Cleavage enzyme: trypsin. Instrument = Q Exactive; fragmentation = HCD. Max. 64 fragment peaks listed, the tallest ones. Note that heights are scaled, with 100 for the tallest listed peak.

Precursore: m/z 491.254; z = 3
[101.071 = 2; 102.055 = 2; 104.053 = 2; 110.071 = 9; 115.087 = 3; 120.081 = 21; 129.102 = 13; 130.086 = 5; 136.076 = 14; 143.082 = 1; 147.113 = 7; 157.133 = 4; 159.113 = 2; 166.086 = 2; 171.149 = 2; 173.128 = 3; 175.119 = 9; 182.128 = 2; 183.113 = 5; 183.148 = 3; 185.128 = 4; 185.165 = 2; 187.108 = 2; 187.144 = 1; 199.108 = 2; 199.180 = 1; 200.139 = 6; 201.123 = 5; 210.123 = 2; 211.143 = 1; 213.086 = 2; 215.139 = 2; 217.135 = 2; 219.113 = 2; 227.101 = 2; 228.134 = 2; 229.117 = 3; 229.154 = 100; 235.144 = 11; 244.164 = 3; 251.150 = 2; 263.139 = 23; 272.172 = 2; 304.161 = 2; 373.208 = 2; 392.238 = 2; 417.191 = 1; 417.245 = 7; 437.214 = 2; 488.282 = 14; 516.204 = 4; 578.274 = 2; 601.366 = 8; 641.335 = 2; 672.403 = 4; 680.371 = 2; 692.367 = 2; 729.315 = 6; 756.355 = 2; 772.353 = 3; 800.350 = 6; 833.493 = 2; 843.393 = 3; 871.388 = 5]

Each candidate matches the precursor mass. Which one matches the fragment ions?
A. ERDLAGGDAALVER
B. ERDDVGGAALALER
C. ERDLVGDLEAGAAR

ERDDVGGAALALER, option B. b and y ions that find a matching peak: 2 for A, 10 for B and 2 for C.

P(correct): 99%
Ions assigned: 175.119 y1; 304.161 y2; 417.245 y3; 488.282 y4; 601.366 y5; 672.403 y6; 516.204 b4; 729.315 b7; 800.350 b8; 871.388 b9; 102.055 a1; 772.353 a8; 843.393 a9